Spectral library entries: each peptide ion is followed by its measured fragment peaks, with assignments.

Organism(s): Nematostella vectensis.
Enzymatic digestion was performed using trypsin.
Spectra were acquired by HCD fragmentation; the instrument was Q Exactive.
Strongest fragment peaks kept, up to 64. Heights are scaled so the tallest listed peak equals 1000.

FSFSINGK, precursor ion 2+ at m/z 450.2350
70.066|72
72.081|49
84.045|22
84.081|34 = immonium K-NH3
86.097|183 = immonium L/I
87.056|15 = immonium N
88.040|20
102.055|12
103.055|11
104.053|213
106.049|26
110.072|23
112.076|15
120.081|1000 = immonium F
129.102|46 = y1-H2O
130.086|14 = y1-NH3
136.076|40
143.118|22
147.113|35 = y1
157.097|13
158.092|21
159.093|21
160.079|139
162.075|14
162.091|59
163.086|105
171.113|14
173.129|11
175.119|68
186.088|11
187.144|29
189.102|11
191.082|32
197.128|16
204.134|39 = y2
205.100|82
207.113|238 = a2
215.085|26
217.097|28 = b2-H2O
233.095|38
235.108|91 = b2
237.135|17
262.119|16
262.152|23
301.151|28 = y3-NH3
318.177|82 = y3
319.141|14
322.142|11 = internal SFS
322.187|158
351.177|20
409.219|37
431.261|33 = y4
437.215|21
518.292|80 = y5
552.242|18
553.244|28
582.807|16
594.299|43
665.361|79 = y6
666.329|66
691.316|16
708.341|29
752.393|51 = y7
767.377|39
Confidence: near certain

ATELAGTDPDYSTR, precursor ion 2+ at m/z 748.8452
110.072|71
120.081|650
129.102|325
130.086|63
136.076|87 = immonium Y
145.097|84 = a2
147.113|138
155.081|326 = b2-H2O
169.097|57
173.092|176 = b2
175.119|54 = y1
183.076|159
187.143|63
197.128|60
201.087|62
215.139|152 = internal EL-CO
226.118|94
231.097|88 = internal TE
243.134|80 = internal EL
244.129|86
261.155|87
266.160|63
284.124|598 = b3-H2O
284.158|48
302.135|385 = b3
302.169|43
304.042|95
328.149|75
335.174|262
344.181|75 = internal TEL
348.154|71
355.161|66
363.198|80 = y3
373.172|65
387.224|54 = a4
397.207|84 = b4-H2O
415.219|173 = b4
418.229|75
424.218|59
441.234|55
448.258|93
468.249|120 = b5-H2O
486.255|61 = b5
490.293|162
526.260|252 = y4
535.288|211
548.219|78
562.351|34
574.336|122
738.341|1000 = y6
798.340|56
815.225|125
853.368|139 = y7
914.302|125
954.409|90 = y8
979.573|69
993.428|62 = y9-H2O
1011.437|600 = y9
1064.459|70 = y10-H2O
1074.319|90
1082.473|497 = y10
1146.645|53
1147.667|170
1195.555|92 = y11
Confidence: near certain

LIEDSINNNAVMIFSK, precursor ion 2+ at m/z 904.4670
129.102|136 = y1-H2O
130.086|66 = y1-NH3
136.076|524
147.112|119 = y1
173.127|56
175.119|132
181.097|409
183.112|68
199.180|1000 = a2
207.113|73
227.175|472 = b2
234.145|345 = y2
243.133|40 = internal IE
245.076|76 = internal ED
246.126|98
296.108|37
298.139|71
307.074|92
314.098|151 = internal EDS-H2O
324.101|382
332.108|82 = internal EDS
346.175|40
356.217|85 = b3
358.163|91 = internal IED
381.214|656 = y3
389.147|40
393.223|36
399.192|84
427.184|138
471.246|108 = b4
494.298|220 = y4
540.267|108 = b5-H2O
546.775|83
558.278|121 = b5
625.339|391 = y5
661.311|36
717.849|68
724.406|123 = y6
783.403|63
795.444|141 = y7
809.909|94
866.452|330
887.440|36
909.482|108 = y8
910.499|54
923.966|81
924.468|103
959.484|361
1017.000|201
1017.501|313
1023.532|149 = y9
1072.519|195
1081.028|166
1120.540|118 = y10-NH3
1130.028|74
1137.573|382 = y10
1138.551|604
1195.086|374
1250.656|102 = y11
1337.693|98 = y12
1452.708|120 = y13
1565.761|69
1581.767|118 = y14
1583.756|66
Confidence: near certain

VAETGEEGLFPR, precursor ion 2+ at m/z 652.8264
97.932|42
100.495|25
102.055|191 = immonium E
104.053|50
110.072|202
120.081|150 = immonium F
129.102|288
130.087|58
136.075|73
143.118|674 = a2
147.112|94
159.077|48 = internal TG
159.091|31
167.081|29
171.113|1000 = b2
171.128|25
173.092|66 = internal AE-CO
175.119|178 = y1
185.091|112
187.072|146 = internal GE
201.087|191 = internal AE
201.123|82
203.102|25 = internal ET-CO
213.087|149 = internal ET-H2O
229.118|57
231.097|99 = internal ET
255.144|63 = y2-NH3
270.108|28 = internal ETG-H2O
272.172|515 = y2
274.187|62
288.118|27 = internal ETG
300.156|172 = b3
302.135|82 = internal AET
312.154|28
316.113|55 = internal GEE
341.219|54
348.166|149
383.191|29 = b4-H2O
399.152|65
401.202|83 = b4
419.243|424 = y3
494.249|24 = y9-H2O²⁺
503.255|25 = y9²⁺
532.324|28 = y4
533.245|85
585.216|52
589.346|424 = y5
594.289|99 = y11-H2O²⁺
643.819|28 = precursor-H2O²⁺
644.322|30 = precursor-H2O²⁺+i
645.320|64
718.390|333 = y6
774.428|189
807.325|29
847.431|164 = y7
874.488|25
888.468|97
904.451|600 = y8
926.563|25
959.501|93
1005.499|648 = y9
1116.532|71 = y10-H2O
1134.544|300 = y10
1205.579|122 = y11
Confidence: near certain